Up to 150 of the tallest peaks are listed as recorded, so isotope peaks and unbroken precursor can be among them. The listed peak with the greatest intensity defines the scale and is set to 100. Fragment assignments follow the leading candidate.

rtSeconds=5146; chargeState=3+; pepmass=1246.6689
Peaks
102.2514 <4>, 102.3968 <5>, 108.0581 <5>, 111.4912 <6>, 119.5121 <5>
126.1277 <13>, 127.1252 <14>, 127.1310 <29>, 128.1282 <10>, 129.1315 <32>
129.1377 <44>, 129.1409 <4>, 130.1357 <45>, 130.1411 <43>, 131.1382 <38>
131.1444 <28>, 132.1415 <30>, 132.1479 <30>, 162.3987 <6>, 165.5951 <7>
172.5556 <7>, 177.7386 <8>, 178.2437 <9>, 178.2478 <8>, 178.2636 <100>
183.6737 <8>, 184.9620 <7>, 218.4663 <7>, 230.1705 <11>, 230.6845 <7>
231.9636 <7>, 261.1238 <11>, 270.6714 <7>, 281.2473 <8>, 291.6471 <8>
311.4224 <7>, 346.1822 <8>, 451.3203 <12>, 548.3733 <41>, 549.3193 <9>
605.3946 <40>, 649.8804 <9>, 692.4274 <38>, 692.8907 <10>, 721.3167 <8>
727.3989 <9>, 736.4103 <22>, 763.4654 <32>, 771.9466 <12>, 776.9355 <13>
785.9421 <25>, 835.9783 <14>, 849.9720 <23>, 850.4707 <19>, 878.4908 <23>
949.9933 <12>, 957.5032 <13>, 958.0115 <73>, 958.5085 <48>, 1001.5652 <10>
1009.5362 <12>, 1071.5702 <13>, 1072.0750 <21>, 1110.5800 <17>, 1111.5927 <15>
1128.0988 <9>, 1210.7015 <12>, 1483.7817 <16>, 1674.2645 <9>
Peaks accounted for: reporter ion (126.1277), reporter ion (127.1252), reporter ion (127.1310), reporter ion (128.1282), reporter ion (129.1315), reporter ion (129.1377), reporter ion (129.1409), reporter ion (130.1357), reporter ion (130.1411), reporter ion (131.1382), reporter ion (131.1444), reporter ion (132.1415), reporter ion (132.1479), internal-PY (261.1238), internal-LTM (346.1822), y1 (451.3203), y2 (548.3733), b4++ (549.3193), y3 (605.3946), y4 (692.4274), b7++ (692.8907), b8-H2O++ (727.3989), b8++ (736.4103), y5 (763.4654), b9-H2O++ (776.9355), b9++ (785.9421), b10++ (849.9720), b10++ isotope (850.4707), y6 (878.4908), b12++ (958.0115), b12++ isotope (958.5085), y7 (1009.5362), b14++ (1071.5702), b14++ isotope (1072.0750), y8 (1110.5800), y8 isotope (1111.5927), b5 (1210.7015), y11 (1483.7817)
Rank 1: (tmtpro)-AK(tmtpro)C(cam)ELSSSVQTDINLPYLTMDASGPK(tmtpro)
ID confidence: confident, 99%
Monoisotopic mass: 3736.9837 Da
Matched intensity: 73%
Bonds covered: 17 of 25
Protein's organism: Mus musculus
Residues the ladder does not order: A1-E4, T11-D12, I13-N14, P16-L18

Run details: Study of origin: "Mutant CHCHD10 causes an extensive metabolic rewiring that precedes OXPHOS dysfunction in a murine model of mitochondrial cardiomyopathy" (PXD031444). The specimen is from Mus musculus. The sample: material: heart. The digesting enzyme was trypsin. Fragmentation: HCD; instrument: Orbitrap Fusion Lumos.